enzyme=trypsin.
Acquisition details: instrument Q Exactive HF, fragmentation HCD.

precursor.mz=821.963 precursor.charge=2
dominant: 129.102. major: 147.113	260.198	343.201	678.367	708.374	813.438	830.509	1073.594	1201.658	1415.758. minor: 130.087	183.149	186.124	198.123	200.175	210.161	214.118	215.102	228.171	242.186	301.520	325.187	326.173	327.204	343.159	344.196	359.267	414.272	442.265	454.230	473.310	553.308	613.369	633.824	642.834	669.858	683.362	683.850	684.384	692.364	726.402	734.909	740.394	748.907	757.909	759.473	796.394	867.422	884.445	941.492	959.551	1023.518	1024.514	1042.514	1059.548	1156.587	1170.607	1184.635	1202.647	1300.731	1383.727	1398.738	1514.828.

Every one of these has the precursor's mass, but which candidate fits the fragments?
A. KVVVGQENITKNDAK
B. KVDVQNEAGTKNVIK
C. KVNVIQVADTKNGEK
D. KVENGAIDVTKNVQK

KVDVQNEAGTKNVIK (B). Ion matches (b and y): 7 for A, 24 for B, 9 for C and 7 for D.

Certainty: secure
Peak labels: 147.11 -> y1, 260.20 -> y2, 359.27 -> y3, 473.31 -> y4, 759.47 -> y7, 830.51 -> y8, 959.55 -> y9, 1073.59 -> y10, 1201.66 -> y11, 1300.73 -> y12, 1415.76 -> y13, 708.37 -> y13²⁺, 1514.83 -> y14, 757.91 -> y14²⁺, 228.17 -> b2, 343.20 -> b3, 442.27 -> b4, 884.45 -> b8, 1042.51 -> b10, 1170.61 -> b11, 642.83 -> b12²⁺, 1383.73 -> b13, 692.36 -> b13²⁺, 748.91 -> b14²⁺, 129.10 -> y1-H2O, 130.09 -> y1-NH3, 242.19 -> y2-H2O, 1184.64 -> y11-NH3, 1398.74 -> y13-NH3, 210.16 -> b2-H2O, 325.19 -> b3-H2O, 326.17 -> b3-NH3, 553.31 -> b5-NH3, 796.39 -> b7-NH3, 867.42 -> b8-NH3, 1024.51 -> b10-H2O, 633.82 -> b12-H2O²⁺, 683.36 -> b13-H2O²⁺, 683.85 -> b13-NH3²⁺, 740.39 -> b14-NH3²⁺, 200.18 -> a2, 414.27 -> a4, 813.44 -> precursor-NH3²⁺, 186.12 -> int. NV-CO, 214.12 -> int. NV, 215.10 -> int. VD, 327.20 -> int. NVI, 343.16 -> int. DVQ, 344.20 -> int. TKN